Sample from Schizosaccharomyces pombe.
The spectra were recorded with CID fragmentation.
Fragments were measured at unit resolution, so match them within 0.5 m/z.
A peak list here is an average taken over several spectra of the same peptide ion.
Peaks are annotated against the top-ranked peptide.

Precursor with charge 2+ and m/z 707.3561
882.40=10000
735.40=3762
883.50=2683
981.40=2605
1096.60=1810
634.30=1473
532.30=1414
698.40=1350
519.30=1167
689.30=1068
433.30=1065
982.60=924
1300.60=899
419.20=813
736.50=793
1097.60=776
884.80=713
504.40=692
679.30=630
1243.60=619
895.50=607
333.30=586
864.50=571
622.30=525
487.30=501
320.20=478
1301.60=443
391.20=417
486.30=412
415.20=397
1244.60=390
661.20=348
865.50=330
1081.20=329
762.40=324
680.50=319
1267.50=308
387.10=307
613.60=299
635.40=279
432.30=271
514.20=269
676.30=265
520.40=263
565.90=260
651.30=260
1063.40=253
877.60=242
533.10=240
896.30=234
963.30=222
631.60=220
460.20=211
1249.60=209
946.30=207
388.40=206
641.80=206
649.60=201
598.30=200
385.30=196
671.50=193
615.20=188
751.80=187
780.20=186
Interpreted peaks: 333.30 y2; 432.30 y3; 519.30 y4; 634.30 y5; 735.40 y6; 882.40 y7; 981.40 y8; 1096.60 y9; 1243.60 y10; 622.30 y10²⁺; 1300.60 y11; 433.30 b4; 532.30 b5; 679.30 b6; 895.50 b8; 1267.50 b11; 864.50 y7-H2O; 514.20 b5-H2O; 661.20 b6-H2O; 762.40 b7-H2O; 1063.40 b10-H2O; 1249.60 b11-H2O; 504.40 a5; 698.40 parent-H2O²⁺; 520.40 y4 iso1; 635.40 y5 iso1; 736.50 y6 iso1; 883.50 y7 iso1; 1097.60 y9 iso1; 1244.60 y10 iso1; 1301.60 y11 iso1
Call: IGFDVFTDSVWK (prob. 99%)
PTMs: none | Formula: C68H96N14O19 | Monoisotopic mass: 1412.6976 Da | Matched intensity: 77% | Cleavages seen: 11 of 11 | From protein: Cytochrome b-c1 complex subunit 9 (qcr9, O74433) | Position in protein: 30-41 | Organism: Schizosaccharomyces pombe | Stretches of unproven order: none